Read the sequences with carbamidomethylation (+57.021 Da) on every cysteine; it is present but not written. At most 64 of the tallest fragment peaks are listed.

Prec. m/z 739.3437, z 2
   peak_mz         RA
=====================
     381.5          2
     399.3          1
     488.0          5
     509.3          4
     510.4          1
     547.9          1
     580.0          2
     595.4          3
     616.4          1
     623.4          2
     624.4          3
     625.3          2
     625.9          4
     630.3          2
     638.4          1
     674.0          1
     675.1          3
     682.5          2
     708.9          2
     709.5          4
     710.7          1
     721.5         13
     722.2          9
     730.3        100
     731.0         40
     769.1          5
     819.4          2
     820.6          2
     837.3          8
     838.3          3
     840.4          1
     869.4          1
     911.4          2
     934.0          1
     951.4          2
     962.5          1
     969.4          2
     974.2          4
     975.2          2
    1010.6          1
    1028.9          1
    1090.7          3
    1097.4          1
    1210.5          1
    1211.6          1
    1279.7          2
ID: EVCDHQAEQLSR(+6.02) (secure)
Modified residues: a heavy SILAC label on R12
Chemical formula: C52[13C]6H94N20O23S
Backbone bonds with an ion: 5 of 11
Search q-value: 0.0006
Organism: Mus musculus
Assignments: 509.3 (y4), 709.5 (y6), 837.3 (y7), 974.2 (y8), 488.0 (y8^2), 675.1 (y11^2), 769.1 (b6), 730.3 (prec-18^2), 510.4 (y4 isotope), 710.7 (y6 isotope), 838.3 (y7 isotope), 975.2 (y8 isotope)

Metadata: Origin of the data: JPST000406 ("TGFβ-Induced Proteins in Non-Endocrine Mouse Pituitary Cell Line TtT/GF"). The sample originates from Mus musculus. The sample: strain: TtT/GF; material: cultured cells; silac mix: vehicle (light) and SB431542 TGFβ receptor I inhibitor (heavy); fraction: fraction 3. The proteins underwent trypsin digestion. These spectra were measured on LTQ Orbitrap. Fragment masses are of low resolution, good to about 0.5 m/z.